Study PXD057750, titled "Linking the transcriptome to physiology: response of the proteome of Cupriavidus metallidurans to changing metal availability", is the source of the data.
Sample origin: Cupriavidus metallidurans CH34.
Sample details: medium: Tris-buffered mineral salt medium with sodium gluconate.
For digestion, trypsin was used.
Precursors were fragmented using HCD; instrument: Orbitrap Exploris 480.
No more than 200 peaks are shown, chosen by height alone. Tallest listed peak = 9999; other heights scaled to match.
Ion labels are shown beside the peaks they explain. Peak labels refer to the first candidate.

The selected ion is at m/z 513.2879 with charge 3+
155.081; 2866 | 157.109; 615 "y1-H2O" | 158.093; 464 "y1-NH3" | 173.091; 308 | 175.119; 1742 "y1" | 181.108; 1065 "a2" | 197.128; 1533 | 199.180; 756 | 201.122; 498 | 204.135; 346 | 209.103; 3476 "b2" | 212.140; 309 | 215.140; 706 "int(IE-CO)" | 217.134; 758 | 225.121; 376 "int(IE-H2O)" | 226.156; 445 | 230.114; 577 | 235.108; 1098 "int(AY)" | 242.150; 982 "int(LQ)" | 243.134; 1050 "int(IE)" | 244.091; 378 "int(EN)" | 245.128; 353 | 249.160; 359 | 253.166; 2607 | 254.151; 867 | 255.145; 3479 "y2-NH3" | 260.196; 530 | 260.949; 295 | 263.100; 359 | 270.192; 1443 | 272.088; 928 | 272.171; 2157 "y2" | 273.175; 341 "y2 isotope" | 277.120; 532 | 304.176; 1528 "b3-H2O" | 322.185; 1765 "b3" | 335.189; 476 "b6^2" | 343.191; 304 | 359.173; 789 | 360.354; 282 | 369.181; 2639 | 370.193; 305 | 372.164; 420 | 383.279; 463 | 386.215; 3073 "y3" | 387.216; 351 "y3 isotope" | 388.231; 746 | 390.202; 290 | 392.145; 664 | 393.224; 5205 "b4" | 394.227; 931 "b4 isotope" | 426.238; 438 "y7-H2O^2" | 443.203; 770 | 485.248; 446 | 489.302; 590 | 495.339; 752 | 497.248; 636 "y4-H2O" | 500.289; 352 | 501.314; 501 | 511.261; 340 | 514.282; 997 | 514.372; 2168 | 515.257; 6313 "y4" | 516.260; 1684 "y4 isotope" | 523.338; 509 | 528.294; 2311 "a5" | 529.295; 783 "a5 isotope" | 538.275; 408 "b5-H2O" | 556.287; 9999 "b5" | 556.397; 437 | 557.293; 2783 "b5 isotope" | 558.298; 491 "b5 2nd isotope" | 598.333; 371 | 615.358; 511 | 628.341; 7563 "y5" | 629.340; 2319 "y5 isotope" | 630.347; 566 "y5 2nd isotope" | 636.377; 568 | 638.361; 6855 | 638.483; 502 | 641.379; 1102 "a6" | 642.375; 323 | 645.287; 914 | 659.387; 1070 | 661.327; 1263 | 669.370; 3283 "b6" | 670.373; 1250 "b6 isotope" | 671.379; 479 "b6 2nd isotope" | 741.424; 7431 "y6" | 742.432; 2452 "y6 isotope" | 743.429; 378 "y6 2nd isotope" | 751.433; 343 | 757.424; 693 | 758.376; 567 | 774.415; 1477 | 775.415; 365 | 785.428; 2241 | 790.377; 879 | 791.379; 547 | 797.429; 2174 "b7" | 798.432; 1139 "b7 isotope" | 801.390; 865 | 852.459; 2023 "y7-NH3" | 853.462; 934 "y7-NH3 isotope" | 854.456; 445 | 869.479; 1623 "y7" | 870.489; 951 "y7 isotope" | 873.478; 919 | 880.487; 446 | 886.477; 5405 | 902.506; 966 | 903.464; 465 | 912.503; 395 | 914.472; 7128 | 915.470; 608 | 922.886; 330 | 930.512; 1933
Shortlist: {"HALAYLQLIENPR": "99%"}
Modified residues: none | Matched intensity: 57% | Bonds covered: 11 of 12 | Protein match: DNA 3'-5' helicase (uvrD, Q1LK20) | Species: Cupriavidus metallidurans | Measured neutral mass: 1536.842 Da | Order not shown by the fragments: H1-A2